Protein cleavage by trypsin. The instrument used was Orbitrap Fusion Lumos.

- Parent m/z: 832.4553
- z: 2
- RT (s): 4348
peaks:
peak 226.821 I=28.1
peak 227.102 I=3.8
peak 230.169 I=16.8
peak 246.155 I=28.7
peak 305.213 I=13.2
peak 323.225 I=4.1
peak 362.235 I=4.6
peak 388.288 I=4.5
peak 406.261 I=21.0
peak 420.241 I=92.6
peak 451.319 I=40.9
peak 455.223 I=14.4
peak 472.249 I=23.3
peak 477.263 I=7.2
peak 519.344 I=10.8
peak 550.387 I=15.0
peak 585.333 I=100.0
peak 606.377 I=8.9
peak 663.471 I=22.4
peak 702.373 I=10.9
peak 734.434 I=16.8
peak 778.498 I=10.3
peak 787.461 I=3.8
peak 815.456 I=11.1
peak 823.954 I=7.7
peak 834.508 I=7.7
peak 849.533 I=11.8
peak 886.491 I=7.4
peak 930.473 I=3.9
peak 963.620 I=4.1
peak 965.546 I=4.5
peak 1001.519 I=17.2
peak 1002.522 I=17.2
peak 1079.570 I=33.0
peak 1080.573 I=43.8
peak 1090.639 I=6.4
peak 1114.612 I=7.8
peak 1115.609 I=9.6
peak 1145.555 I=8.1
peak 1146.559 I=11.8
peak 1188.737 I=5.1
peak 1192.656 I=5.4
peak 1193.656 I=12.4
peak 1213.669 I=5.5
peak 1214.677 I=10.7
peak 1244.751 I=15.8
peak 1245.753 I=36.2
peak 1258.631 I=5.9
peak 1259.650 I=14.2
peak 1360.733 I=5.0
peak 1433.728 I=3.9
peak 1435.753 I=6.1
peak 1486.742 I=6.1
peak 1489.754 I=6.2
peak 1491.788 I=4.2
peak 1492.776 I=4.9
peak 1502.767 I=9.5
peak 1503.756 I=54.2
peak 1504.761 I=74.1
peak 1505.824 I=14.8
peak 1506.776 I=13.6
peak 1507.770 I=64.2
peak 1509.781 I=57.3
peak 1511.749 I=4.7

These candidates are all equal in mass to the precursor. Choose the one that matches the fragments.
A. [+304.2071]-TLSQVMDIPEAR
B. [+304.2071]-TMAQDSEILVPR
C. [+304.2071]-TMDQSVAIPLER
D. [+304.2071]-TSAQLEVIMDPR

[+304.2071]-TLSQVMDIPEAR, listed as A.

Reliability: firm
Peak annotations: 585.333 (y5); 1080.573 (b7 isotope); 1079.570 (b7); 246.155 (y2); 472.249 (y4); 406.261 (b1); 734.434 (b4); 455.223 (y4-NH3); 305.213 (intact tag); 519.344 (b2); 606.377 (b3); 1145.555 (y10); 1258.631 (y11); 1192.656 (b8); 930.473 (y8)